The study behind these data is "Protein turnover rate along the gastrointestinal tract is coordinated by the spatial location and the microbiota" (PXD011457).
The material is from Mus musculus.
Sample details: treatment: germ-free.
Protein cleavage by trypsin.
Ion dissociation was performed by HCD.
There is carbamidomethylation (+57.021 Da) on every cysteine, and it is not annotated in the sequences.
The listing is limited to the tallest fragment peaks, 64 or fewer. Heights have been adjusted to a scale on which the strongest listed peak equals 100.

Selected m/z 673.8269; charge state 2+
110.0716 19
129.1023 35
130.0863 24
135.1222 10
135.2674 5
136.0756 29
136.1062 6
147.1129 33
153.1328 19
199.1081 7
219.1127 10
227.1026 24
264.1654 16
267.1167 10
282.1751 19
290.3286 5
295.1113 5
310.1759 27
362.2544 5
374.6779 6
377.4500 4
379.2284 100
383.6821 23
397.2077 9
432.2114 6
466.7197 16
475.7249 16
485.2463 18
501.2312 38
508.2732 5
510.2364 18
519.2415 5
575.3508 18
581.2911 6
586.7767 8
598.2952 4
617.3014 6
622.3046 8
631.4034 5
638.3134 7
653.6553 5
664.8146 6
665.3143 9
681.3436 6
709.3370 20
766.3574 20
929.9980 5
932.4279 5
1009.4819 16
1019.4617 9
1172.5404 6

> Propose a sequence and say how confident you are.
(ac)-ASQRHSGPSSYK - near certain, 99%

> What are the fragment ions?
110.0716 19 H immonium
129.1023 35 y1-H2O
130.0863 24 y1-NH3
135.1222 10 ?
135.2674 5 ?
136.0756 29 Y immonium
136.1062 6 ?
147.1129 33 y1
153.1328 19 ?
199.1081 7 ?
219.1127 10 ?
227.1026 24 ?
264.1654 16 ?
267.1167 10 ?
282.1751 19 ?
290.3286 5 ?
295.1113 5 ?
310.1759 27 y2
362.2544 5 ?
374.6779 6 b7-H2O++
377.4500 4 ?
379.2284 100 ?
383.6821 23 b7++
397.2077 9 y3
432.2114 6 b8++
466.7197 16 b9-H2O++
475.7249 16 b9++
485.2463 18 b4
501.2312 38 ?
508.2732 5 ?
510.2364 18 b10-H2O++
519.2415 5 b10++
575.3508 18 ?
581.2911 6 y5
586.7767 8 ?
598.2952 4 ?
617.3014 6 y11++
622.3046 8 b5
631.4034 5 ?
638.3134 7 y6
653.6553 5 ?
664.8146 6 p-H2O++
665.3143 9 p-NH3++
681.3436 6 a6
709.3370 20 b6
766.3574 20 b7
929.9980 5 ?
932.4279 5 b9-H2O
1009.4819 16 ?
1019.4617 9 b10-H2O
1172.5404 6 ?

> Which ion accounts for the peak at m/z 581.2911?
The peak at m/z 581.2911 is assigned to y5, which represents the last 5 residues (PSSYK), charge 1+.

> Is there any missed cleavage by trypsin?
The peptide has 1, after R4.